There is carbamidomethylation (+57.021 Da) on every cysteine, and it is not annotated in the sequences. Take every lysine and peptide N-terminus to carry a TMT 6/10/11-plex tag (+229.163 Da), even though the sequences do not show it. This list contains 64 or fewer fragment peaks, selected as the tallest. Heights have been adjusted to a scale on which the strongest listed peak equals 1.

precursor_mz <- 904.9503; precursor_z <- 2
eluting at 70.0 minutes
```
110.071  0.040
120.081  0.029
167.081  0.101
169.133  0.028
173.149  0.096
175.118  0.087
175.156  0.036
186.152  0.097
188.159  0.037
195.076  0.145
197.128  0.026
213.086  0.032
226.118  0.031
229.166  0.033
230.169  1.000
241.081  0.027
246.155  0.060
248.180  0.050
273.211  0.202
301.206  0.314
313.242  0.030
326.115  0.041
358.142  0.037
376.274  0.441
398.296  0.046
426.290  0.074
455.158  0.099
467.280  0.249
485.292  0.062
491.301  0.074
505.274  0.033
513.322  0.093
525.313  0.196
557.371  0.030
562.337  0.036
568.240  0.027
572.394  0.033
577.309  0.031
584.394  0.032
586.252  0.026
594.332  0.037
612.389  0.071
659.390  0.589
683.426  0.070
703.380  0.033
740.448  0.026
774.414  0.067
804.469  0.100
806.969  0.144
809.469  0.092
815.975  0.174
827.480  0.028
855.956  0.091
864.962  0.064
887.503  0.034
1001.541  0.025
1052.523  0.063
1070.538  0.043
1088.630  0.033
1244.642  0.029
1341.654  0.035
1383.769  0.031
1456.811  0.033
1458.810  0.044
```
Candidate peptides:
- APS(ph)PMEIDPADK [very strong]
PTMs: phosphorylation on S3
Molecular formula: C70[13C]8H128N15[15N]2O27PS
Explained intensity: 53%
Backbone bonds with an ion: 8 of 11
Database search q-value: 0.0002
Species: Homo sapiens
Neutral mass: 1807.886 Da
Stretches of unproven order: P2-S3, P4-E6
Ions assigned: intact tag = 230.169, a1 = 273.211, b1 = 301.206, int(PME) = 358.142, y1 = 376.274, b3-H3PO4 = 467.280, y2 = 491.301, y3 = 562.337, int(PMEID) = 586.252, y4 = 659.390, y5 = 774.414, precursor-H3PO4++ = 855.956, y6 = 887.503, b8-H3PO4 = 1052.523, y9 = 1244.642

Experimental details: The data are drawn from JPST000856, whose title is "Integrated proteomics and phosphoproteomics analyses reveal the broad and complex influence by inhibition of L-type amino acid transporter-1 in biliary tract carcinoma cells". Sample species: Homo sapiens. Conditions of this sample: strain: HuCCT1; material: biliary tract cancer cells; extract: IMAC phosphopeptide enrichment. Digestion of the proteins employed trypsin. Acquisition instrument: Q Exactive.